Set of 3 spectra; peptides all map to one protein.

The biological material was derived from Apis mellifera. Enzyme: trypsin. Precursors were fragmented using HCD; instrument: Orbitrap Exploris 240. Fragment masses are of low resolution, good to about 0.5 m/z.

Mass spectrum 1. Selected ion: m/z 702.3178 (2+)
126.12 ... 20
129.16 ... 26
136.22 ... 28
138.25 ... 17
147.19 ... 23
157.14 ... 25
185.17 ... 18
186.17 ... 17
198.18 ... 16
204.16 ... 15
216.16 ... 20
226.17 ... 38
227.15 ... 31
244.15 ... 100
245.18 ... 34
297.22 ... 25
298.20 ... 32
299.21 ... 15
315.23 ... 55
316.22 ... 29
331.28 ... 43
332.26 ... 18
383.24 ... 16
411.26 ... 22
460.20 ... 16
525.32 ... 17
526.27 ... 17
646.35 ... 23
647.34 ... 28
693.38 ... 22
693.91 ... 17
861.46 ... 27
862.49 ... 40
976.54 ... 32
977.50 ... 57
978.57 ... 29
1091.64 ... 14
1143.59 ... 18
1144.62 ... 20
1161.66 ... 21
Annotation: 147.19 y1, 331.28 y3, 460.20 y4, 646.35 y6, 861.46 y8, 976.54 y9, 315.23 b3, 129.16 y1-H2O, 297.22 b3-H2O, 298.20 b3-NH3, 411.26 b4-NH3, 525.32 b5-H2O, 216.16 a2, 226.17 b2-H2O or y2-H2O, 244.15 b2 or y2, 1143.59 y11-NH3 or b11-NH3, 693.38 prec-H2O^2+
Best candidate: QDALDSQGEESPK
Confidence: 0.98

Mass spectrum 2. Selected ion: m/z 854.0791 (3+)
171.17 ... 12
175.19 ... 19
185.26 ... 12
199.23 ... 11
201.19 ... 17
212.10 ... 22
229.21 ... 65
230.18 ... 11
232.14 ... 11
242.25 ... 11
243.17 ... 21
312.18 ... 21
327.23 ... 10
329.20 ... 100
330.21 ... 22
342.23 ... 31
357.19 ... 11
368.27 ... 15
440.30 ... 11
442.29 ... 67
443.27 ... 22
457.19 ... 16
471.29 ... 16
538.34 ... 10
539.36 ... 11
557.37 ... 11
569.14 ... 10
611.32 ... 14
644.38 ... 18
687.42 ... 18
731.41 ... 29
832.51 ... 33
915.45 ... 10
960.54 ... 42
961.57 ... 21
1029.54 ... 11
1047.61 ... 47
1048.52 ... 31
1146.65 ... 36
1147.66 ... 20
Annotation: 175.19 y1, 232.14 y2, 329.20 y3, 442.29 y4, 557.37 y5, 644.38 y6, 731.41 y7, 832.51 y8, 960.54 y10, 1047.61 y11, 1146.65 y12, 229.21 b2, 342.23 b3, 457.19 b4, 687.42 b6, 915.45 b8, 312.18 y3-NH3, 539.36 y5-H2O, 1029.54 y11-H2O, 212.10 b2-NH3, 440.30 b4-NH3, 201.19 a2, 443.27 y4 iso1, 961.57 y10 iso1, 1048.52 y11 iso1, 1147.66 y12 iso1
Best candidate: NNLDETPMLEGTVVSGATSSDIPGR
Confidence: 0.99

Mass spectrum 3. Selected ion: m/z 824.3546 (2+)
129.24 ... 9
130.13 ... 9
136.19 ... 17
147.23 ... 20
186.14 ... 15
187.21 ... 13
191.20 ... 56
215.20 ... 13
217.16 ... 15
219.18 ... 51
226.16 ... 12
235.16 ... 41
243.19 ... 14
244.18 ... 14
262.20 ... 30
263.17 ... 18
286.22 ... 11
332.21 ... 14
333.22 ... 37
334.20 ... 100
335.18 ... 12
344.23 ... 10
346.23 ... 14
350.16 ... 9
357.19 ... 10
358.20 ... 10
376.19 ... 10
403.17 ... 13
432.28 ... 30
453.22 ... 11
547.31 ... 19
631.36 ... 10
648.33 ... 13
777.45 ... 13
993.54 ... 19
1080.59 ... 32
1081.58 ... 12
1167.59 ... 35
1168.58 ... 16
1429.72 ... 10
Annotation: 147.23 y1, 262.20 y2, 333.22 y3, 432.28 y4, 547.31 y5, 648.33 y6, 777.45 y7, 993.54 y9, 1080.59 y10, 1167.59 y11, 1429.72 y13, 219.18 b2, 334.20 b3, 129.24 y1-H2O, 130.13 y1-NH3, 244.18 y2-H2O, 631.36 y6-NH3, 191.20 a2, 453.22 a4, 1081.58 y10 iso1, 1168.58 y11 iso1
Best candidate: FADFSSSEETDVADK
Confidence: 0.99

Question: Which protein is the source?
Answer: PC4 and SFRS1-interacting protein (552332, A0A7M7RBI0).

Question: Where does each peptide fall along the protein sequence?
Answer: QDALDSQGEESPK (176-188), FADFSSSEETDVADK (203-217), NNLDETPMLEGTVVSGATSSDIPGR (251-275).

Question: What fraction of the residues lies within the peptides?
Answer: 53 of its 549 residues (10%).